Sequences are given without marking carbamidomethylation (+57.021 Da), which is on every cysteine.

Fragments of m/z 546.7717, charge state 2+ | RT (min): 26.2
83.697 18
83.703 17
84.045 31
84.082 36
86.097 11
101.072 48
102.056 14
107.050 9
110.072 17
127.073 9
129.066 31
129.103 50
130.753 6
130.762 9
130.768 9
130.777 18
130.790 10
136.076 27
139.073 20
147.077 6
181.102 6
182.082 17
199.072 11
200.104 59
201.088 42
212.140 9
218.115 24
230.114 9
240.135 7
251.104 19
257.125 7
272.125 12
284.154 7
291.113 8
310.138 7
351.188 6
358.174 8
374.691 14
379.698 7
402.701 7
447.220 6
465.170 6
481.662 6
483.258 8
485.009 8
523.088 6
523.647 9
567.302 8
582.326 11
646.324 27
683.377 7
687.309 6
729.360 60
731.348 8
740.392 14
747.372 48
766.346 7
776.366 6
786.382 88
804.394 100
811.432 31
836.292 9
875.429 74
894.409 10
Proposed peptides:
1) KM[Oxidation]VGDVTGAQA (confidence 90%)
Modified residues: oxidation on M2
Molecular formula: C44H77N13O17S
Mass error: +0.7 ppm
Backbone bonds with an ion: 4 of 10
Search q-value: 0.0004
Precursor neutral mass: 1091.529 Da
Order not fixed by the main ion series: K1-V6, Q10-A11
Fragment annotation: y2 (218.115), y5 (447.220), b6 (646.324), b7 (747.372), b8 (804.394), b8++ (402.701), b9 (875.429), y2-H2O (200.104), y2-NH3 (201.088), y3-NH3 (272.125), b2-CH4SO (212.140), b5-CH4SO (483.258), b6-CH4SO (582.326), b7-CH4SO (683.377), b7-H2O (729.360), b8-CH4SO (740.392), b8-H2O (786.382), b9-CH4SO (811.432), int. TGA (230.114), int. GAQ (257.125), int. TGAQ (358.174), immonium Q-NH3 (84.045), immonium K-NH3 (84.082), immonium Q (101.072)

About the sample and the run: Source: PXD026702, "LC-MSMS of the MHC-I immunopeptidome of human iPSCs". Biological source: Homo sapiens. The sample: strain: Fibro-iPSC; material: cells; treatment: interferon gamma; dose: 40 ng/mL; time: 72 hours; extract: MHC class I immunoprecipitation (W6/32). Undigested sample; no protease applied. Run on Q Exactive HF.